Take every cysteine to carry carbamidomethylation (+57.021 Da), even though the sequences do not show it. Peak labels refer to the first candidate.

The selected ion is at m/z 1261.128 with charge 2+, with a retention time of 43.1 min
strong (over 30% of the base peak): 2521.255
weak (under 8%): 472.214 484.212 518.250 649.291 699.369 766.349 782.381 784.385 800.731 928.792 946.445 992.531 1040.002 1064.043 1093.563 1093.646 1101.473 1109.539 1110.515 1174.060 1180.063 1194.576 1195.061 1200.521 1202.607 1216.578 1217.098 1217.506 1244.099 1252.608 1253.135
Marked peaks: 472.214 [b5], 649.291 [y5], 782.381 [b8], 946.445 [y8], 992.531 [b10], 1093.563 [b11], 1109.539 [y21-NH3²⁺], 1217.098 [y23-NH3²⁺], 1252.608 [precursor-NH3²⁺], 2521.255 [precursor]
Best candidate: AQSNAPNVPLTPGVQTISPMPMDR
Match confidence: fairly confident
PTMs: none | Molecular formula: C107H177N31O35S2 | Theoretical neutral mass: 2520.2465 Da | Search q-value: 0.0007 | Protein: Multicopper oxidase PcoA (CCNA_01015, A0A0H3C598) | Observed mass: 2520.241 Da

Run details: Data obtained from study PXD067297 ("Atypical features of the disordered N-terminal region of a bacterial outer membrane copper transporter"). The sample was taken from Caulobacter vibrioides NA1000. Sample details: strain: NA1000; medium: PYE. Proteolysis was carried out with trypsin. Spectra from timsTOF Pro.